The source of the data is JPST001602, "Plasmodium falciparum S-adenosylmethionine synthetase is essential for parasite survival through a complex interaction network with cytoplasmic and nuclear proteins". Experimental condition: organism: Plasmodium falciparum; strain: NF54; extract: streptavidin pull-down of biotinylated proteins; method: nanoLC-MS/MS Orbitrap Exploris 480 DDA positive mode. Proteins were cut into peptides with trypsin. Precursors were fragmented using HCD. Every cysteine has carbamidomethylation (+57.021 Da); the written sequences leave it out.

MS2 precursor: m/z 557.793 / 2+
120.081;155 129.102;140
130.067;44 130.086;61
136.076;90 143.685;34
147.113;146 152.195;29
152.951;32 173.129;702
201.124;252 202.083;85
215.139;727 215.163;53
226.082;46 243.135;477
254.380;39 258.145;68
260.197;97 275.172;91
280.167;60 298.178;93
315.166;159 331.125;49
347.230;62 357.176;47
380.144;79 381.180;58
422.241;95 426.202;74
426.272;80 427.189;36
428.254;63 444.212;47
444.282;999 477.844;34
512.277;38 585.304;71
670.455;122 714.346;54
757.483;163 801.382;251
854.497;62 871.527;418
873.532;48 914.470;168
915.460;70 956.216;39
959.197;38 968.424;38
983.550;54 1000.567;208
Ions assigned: immonium F 120.081, y1-H2O 129.102, y1-NH3 130.086, immonium Y 136.076, y1 147.113, a2 173.129, b2 201.124, y2-NH3 258.145, y2 275.172, int(SEY) 380.144, y3 422.241, b5-H2O 512.277, y4 585.304, y5 714.346, y6 801.382, y7 914.470
Best hit: SLISEYFQK
How sure: 99%
Modified residues: none; Molecular formula: C52H79N11O16; Theoretical neutral mass: 1113.5706 Da; Intensity explained: 34%; Measured neutral mass: 1113.571 Da
Probably mixed in: IENSLLPSLK (2+), giving b2 243.135, y2 260.197, y3 347.230, b3 357.176, b4 444.212, y4 444.282, y6 670.455, y7 757.483, y8 871.527, y9 1000.567